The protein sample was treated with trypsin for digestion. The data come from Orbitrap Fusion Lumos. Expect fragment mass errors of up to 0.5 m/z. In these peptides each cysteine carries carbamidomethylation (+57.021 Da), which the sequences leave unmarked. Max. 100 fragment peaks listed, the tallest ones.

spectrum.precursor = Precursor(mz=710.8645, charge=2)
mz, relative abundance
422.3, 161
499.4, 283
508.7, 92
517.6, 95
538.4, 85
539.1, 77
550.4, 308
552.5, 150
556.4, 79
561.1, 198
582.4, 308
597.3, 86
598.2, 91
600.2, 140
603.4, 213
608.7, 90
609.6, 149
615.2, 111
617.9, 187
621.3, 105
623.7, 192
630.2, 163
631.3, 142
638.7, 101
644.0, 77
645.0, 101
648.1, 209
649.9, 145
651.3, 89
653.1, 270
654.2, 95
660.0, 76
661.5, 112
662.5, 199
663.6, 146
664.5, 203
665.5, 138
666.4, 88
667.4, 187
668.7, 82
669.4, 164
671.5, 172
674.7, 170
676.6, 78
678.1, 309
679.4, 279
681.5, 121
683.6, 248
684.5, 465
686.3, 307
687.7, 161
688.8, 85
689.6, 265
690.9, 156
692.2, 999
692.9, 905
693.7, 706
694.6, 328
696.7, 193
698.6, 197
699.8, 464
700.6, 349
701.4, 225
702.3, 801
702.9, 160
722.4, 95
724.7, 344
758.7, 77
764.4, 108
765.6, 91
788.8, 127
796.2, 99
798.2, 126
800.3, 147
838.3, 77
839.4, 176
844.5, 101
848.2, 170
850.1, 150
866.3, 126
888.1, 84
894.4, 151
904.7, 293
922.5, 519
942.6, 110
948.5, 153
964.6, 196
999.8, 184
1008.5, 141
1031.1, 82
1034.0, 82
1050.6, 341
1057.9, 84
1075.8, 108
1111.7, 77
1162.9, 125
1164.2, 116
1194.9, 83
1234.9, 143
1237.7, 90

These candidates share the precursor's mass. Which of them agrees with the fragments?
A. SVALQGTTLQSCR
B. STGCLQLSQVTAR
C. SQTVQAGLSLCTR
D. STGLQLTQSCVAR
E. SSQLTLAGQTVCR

A, peptide SVALQGTTLQSCR. Matching the b and y ions to the spectrum gives 14 for A, 3 for B, 4 for C, 3 for D and 8 for E.

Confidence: 0.99
Labelled peaks: 422.3 [y3] | 499.4 [b5] | 538.4 [b6-H2O] | 550.4 [y4] | 556.4 [b6] | 582.4 [y10++] | 702.3 [precursor-H2O++] | 758.7 [b8] | 764.4 [y6] | 922.5 [y8] | 999.8 [b10] | 1050.6 [y9]